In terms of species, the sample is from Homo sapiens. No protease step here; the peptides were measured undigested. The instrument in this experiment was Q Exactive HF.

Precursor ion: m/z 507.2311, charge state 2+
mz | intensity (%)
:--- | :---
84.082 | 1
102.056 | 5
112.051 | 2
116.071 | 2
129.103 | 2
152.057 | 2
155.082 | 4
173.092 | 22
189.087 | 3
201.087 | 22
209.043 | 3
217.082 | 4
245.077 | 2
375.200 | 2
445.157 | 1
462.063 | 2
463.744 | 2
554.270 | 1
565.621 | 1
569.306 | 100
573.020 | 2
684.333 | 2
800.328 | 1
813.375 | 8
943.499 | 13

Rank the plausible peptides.
* AEEDPPREA	very strong, 99%

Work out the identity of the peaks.
102.056 = E immonium, 173.092 = a2, 201.087 = b2, 217.082 = int(ED-CO), 245.077 = int(ED), 375.200 = y3, 445.157 = b4, 569.306 = y5, 684.333 = y6, 813.375 = y7

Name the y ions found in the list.
y3, y5, y6 and y7.

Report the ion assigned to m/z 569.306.
m/z 569.306: y5, the last 5 residues (PPREA), charge 1+.

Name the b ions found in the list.
b2 and b4.